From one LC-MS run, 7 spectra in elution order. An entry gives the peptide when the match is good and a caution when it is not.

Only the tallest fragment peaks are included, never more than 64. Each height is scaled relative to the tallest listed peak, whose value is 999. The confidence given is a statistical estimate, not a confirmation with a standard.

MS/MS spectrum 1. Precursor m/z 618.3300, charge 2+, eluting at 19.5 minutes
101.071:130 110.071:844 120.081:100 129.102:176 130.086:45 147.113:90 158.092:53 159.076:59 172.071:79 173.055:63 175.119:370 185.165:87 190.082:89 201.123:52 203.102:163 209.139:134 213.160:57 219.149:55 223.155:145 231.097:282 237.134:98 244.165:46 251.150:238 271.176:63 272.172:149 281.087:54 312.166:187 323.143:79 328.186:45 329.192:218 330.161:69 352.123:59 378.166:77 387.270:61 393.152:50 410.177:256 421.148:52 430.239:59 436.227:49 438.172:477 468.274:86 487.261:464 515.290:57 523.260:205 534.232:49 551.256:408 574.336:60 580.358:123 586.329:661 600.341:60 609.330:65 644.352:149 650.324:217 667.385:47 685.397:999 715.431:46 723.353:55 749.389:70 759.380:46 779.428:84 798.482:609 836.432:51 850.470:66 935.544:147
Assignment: DGQHIVVGTPGR
Match probability: 75%
Peaks accounted for: {"Imm-Q": 101.071, "Imm-H": 110.071, "y(1)-NH3": 158.092, "internal GT": 159.076, "b(2)": 173.055, "y(1)": 175.119, "internal IV-CO": 185.165, "internal IV": 213.160, "internal HI-CO": 223.155, "internal HI": 251.150, "y(3)-NH3": 312.166, "internal GQH": 323.143, "y(3)": 329.192, "a(4)": 410.177, "b(4)-NH3": 421.148, "y(4)": 430.239, "internal GQHI": 436.227, "b(4)": 438.172, "y(9)^2+": 468.274, "y(5)": 487.261, "a(5)": 523.260, "b(5)-NH3": 534.232, "b(5)": 551.256, "y(6)": 586.329, "b(6)": 650.324, "y(7)-H2O": 667.385, "y(7)": 685.397, "b(7)": 749.389, "y(8)": 798.482, "y(9)": 935.544}

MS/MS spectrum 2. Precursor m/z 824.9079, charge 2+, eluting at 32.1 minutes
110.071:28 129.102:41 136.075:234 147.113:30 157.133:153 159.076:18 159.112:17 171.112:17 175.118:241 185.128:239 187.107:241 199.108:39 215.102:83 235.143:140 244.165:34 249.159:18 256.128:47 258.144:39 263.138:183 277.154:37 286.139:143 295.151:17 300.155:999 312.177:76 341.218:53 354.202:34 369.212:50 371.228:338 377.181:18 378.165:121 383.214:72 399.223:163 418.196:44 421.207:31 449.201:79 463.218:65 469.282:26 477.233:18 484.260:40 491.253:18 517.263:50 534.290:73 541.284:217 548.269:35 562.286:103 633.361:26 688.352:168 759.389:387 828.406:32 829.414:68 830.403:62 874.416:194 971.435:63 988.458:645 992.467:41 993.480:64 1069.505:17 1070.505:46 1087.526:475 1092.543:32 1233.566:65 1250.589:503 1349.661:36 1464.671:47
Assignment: no peptide assigned

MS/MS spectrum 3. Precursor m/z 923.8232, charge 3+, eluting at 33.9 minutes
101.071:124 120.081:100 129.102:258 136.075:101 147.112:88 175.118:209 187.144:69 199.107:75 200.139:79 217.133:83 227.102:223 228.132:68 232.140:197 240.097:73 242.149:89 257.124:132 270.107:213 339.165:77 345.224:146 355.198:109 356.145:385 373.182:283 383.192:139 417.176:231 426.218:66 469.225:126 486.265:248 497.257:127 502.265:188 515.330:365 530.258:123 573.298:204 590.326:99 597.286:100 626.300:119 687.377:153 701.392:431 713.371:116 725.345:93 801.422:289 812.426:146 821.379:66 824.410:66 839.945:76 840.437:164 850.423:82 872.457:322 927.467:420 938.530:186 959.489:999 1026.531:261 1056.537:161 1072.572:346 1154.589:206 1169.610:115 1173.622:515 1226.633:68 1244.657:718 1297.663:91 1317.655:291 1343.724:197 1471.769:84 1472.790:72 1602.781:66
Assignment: RTDISKPEEIQQVATISANGDAVIGR selected as M+1
Match probability: 99%
Mods: none
Theoretical neutral mass: 2767.4464 Da
Residues whose order the peaks leave open: R1-D3, P7-E9, G20-D21, A22-V23
Peaks accounted for: {"Imm-Q": 101.071, "y(1)": 175.118, "internal PE-CO": 199.107, "internal QV-CO": 200.139, "internal PE": 227.102, "internal QV": 228.132, "y(2)": 232.140, "internal IQ": 242.149, "internal QQ": 257.124, "y(3)": 345.224, "internal KPE": 355.198, "internal PEE": 356.145, "b(3)": 373.182, "internal PEEI": 469.225, "b(4)": 486.265, "y(5)": 515.330, "b(5)": 573.298, "internal PEEIQ": 597.286, "y(7)": 687.377, "b(6)": 701.392, "b(12)^2+": 713.371, "internal PEEIQQ": 725.345, "y(8)": 801.422, "b(15)-H2O^2+": 839.945, "b(15)-NH3^2+": 840.437, "y(9)": 872.457, "y(10)": 959.489, "b(9)": 1056.537, "y(11)": 1072.572, "b(10)": 1169.610, "y(12)": 1173.622, "y(13)": 1244.657, "b(11)": 1297.663, "y(14)": 1343.724}

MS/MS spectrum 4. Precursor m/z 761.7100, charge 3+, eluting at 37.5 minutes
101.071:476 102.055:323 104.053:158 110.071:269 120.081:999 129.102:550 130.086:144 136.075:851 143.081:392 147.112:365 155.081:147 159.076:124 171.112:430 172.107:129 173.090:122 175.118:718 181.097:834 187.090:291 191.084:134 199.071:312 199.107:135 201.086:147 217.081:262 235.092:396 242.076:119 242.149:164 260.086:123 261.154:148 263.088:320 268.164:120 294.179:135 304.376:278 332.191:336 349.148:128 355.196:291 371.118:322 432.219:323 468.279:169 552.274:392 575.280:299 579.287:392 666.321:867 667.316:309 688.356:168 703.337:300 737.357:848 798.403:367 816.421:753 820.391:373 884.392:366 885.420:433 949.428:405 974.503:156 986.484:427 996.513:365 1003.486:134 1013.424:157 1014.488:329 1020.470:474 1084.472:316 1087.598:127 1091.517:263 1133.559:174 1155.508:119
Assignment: IPSAVGYQPTLASEMASFQER selected as M+1
Match probability: 99%
Mods: none
Theoretical neutral mass: 2281.1049 Da
Residues whose order the peaks leave open: I1-V5, G6-Y7, P9-L11, S13-M15, Q19-E20
Peaks accounted for: {"Imm-Q": 101.071, "Imm-E": 102.055, "Imm-M": 104.053, "Imm-F": 120.081, "Imm-Y": 136.075, "y(1)": 175.118, "internal GYQ": 349.148, "internal PSAV": 355.196, "y(3)": 432.219, "b(5)": 468.279, "internal PSAVGY": 575.280, "y(4)": 579.287, "y(5)": 666.321, "b(7)": 688.356, "y(6)": 737.357, "b(8)-H2O": 798.403, "b(8)": 816.421, "b(10)-H2O": 996.513, "y(9)": 1084.472, "y(10)": 1155.508}

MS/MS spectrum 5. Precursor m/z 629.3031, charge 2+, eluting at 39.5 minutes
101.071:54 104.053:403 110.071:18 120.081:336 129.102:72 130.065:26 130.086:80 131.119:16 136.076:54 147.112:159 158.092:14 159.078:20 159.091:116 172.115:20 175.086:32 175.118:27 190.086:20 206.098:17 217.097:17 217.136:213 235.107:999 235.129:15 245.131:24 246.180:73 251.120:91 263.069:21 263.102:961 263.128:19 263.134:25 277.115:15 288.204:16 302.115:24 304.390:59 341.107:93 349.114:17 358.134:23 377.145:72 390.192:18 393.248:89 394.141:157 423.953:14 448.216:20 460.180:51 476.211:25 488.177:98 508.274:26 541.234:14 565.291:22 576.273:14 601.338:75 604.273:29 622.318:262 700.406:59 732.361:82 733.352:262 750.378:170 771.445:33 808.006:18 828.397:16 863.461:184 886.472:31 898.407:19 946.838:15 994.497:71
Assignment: DFMIQGGDFVK selected as M+1
Match probability: 99%
Mods: none
Theoretical neutral mass: 1255.5907 Da
Residues whose order the peaks leave open: D1-F2
Peaks accounted for: {"Imm-Q": 101.071, "Imm-M": 104.053, "Imm-F": 120.081, "y(1)-H2O": 129.102, "y(1)-NH3": 130.086, "y(1)": 147.112, "internal MI-CO": 217.136, "a(2)": 235.107, "internal MI": 245.131, "y(2)": 246.180, "b(2)": 263.102, "internal QGGD": 358.134, "internal GGDF": 377.145, "y(3)": 393.248, "b(3)": 394.141, "y(4)": 508.274, "y(5)": 565.291, "y(6)": 622.318, "y(7)-H2O": 732.361, "y(7)-NH3": 733.352, "y(7)": 750.378, "y(8)": 863.461, "y(9)": 994.497}

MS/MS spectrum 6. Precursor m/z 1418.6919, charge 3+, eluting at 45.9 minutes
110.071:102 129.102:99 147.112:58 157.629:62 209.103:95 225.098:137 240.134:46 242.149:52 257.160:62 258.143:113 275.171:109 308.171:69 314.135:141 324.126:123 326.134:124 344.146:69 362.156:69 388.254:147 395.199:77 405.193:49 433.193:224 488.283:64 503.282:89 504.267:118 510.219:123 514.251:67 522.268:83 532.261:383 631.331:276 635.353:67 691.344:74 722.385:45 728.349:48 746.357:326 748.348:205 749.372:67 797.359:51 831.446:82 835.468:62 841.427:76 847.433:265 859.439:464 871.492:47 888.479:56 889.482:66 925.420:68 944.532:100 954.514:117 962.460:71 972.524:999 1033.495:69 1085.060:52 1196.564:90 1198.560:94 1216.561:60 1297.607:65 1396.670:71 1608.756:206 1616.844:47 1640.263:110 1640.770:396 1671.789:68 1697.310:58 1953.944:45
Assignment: HSHAVVDILPPEADSTVQ[Deamidated]SLAMSEKPDVTYADVGGMDIQK selected as M+2
Match probability: 70%
Alternative assignments: HSHAVVDILPPEADSTVQSLAMSEKPDVTYADVGGMDIQK selected as M+3 (confidence 20%)
Peaks accounted for, taking the likeliest candidate: {"Imm-H": 110.071, "y(1)-H2O": 129.102, "y(1)": 147.112, "internal HA": 209.103, "b(2)": 225.098, "internal IQ": 242.149, "y(2)-H2O": 257.160, "y(2)-NH3": 258.143, "y(2)": 275.171, "internal HAV": 308.171, "b(3)-H2O": 344.146, "b(3)": 362.156, "y(3)": 388.254, "b(4)": 433.193, "y(4)": 503.282, "a(5)": 504.267, "internal PPEAD": 510.219, "b(5)-H2O": 514.251, "b(5)": 532.261, "b(6)": 631.331, "y(6)": 691.344, "b(7)-H2O": 728.349, "b(7)": 746.357, "a(8)": 831.446, "b(8)-H2O": 841.427, "y(8)": 847.433, "b(8)": 859.439, "a(9)": 944.532, "b(9)-H2O": 954.514, "y(9)": 962.460, "b(9)": 972.524, "y(10)": 1033.495, "y(11)": 1196.564, "y(12)": 1297.607, "y(13)": 1396.670, "y(15)": 1608.756, "y(31)^2+": 1640.770, "y(32)^2+": 1697.310}

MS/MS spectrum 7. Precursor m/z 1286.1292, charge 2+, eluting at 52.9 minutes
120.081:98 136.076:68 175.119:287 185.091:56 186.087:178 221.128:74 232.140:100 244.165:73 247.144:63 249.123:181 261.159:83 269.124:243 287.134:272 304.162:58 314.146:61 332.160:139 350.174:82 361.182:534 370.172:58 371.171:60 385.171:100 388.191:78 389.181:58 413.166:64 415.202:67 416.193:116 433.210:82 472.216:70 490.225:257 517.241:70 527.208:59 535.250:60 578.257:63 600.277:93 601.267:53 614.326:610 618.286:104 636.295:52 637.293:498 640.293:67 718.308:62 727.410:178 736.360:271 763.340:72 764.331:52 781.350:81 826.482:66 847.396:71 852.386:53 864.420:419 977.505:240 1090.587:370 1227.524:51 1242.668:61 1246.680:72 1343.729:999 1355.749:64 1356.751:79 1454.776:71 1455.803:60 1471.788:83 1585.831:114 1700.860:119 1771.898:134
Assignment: GQTFTTYADNQPGVLIQVFEGER selected as M+1
Match probability: 99%
Mods: none
Theoretical neutral mass: 2569.2449 Da
Residues whose order the peaks leave open: G1-Q2, F4-T5, G13-V14
Peaks accounted for: {"Imm-F": 120.081, "Imm-Y": 136.076, "y(1)": 175.119, "b(2)": 186.087, "internal TF-CO": 221.128, "internal VF": 247.144, "internal TF": 249.123, "b(3)-H2O": 269.124, "b(3)": 287.134, "y(2)": 304.162, "internal TFT-H2O": 332.160, "internal TFT": 350.174, "y(3)": 361.182, "b(4)-H2O": 416.193, "internal VFEG": 433.210, "y(4)-H2O": 472.216, "y(4)": 490.225, "b(5)-H2O": 517.241, "b(5)": 535.250, "b(6)-H2O": 618.286, "b(6)": 636.295, "y(5)": 637.293, "y(6)": 736.360, "b(7)-H2O": 781.350, "y(7)-NH3": 847.396, "b(8)-H2O": 852.386, "y(7)": 864.420, "y(8)": 977.505, "y(9)": 1090.587, "b(11)": 1227.524, "y(11)": 1246.680, "y(12)": 1343.729, "y(13)": 1471.788, "y(14)": 1585.831, "y(15)": 1700.860, "y(16)": 1771.898}

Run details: Biological source: Prorocentrum donghaiense. Metaproteomic comparison of field-collected cells of the bloom-forming marine dinoflagellate Prorocentrum donghaiense at non-bloom, mid-bloom and late-bloom stages, asking how high biomass growth is sustained under low CO2 and inorganic nutrients. The deposited runs appear to be high-pH fractions of peptide samples. Recorded for this sample: material: cells (field phytoplankton); setting: coastal sea, dinoflagellate bloom area; extract: tryptic peptides, high-pH reversed-phase fraction. Proteins were subjected to digestion with trypsin. Precursors were fragmented using HCD; instrument: Q Exactive HF.